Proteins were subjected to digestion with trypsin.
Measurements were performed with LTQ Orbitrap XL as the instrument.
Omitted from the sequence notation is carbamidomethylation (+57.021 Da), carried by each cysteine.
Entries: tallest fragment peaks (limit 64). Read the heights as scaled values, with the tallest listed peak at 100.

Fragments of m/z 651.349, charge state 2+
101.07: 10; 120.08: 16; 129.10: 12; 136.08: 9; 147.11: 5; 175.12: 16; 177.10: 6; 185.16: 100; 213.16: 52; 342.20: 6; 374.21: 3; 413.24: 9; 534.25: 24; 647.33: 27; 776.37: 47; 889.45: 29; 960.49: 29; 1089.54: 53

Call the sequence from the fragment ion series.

In neutral form, the 2+ precursor at m/z 651.349 has a mass of 1300.683 Da.

The y series goes from the C-terminus, and its starting value is water plus a proton (19.018):
y1 175.12: +156.10 = R
y3 374.21: +199.09 = a gap that fits A + Q (order open)
y4 534.25: +160.04 = C(+57.02)
y5 647.33: +113.08 = L/I
y6 776.37: +129.04 = E
y7 889.45: +113.08 = L/I
y8 960.49: +71.04 = A
y9 1089.54: +129.05 = a gap consistent with E
Difference between MH+ and the last y ion: 212.15 = a gap that fits L/I + V (order open)

Series: b; read from: N-terminus; start: a proton (1.007):
b2 213.16: +212.15 = a gap that fits L/I + V (order open)
b3 342.20: +129.04 = a gap consistent with E
b4 413.24: +71.04 = A

Partial sequence: (212.15 Da)(129.04 Da)ALELC(199.09 Da)R. Mass does not tell L from I, so L stands for either.

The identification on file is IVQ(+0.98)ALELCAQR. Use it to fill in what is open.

IV accounts for the 212.15 gap (calc. 212.152).
Q(+0.98) accounts for the 129.04 gap (calc. 129.043).
AQ accounts for the 199.09 gap (calc. 199.096).
Calculated mass 1300.681 Da; observed 1300.683 Da.

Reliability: very high
Interpreted peaks: {"Q immonium": 101.07, "y1": 175.12, "a2": 185.16, "b2": 213.16, "b3": 342.20, "y3": 374.21, "b4": 413.24, "y4": 534.25, "y5": 647.33, "y6": 776.37, "y7": 889.45, "y8": 960.49, "y9": 1089.54}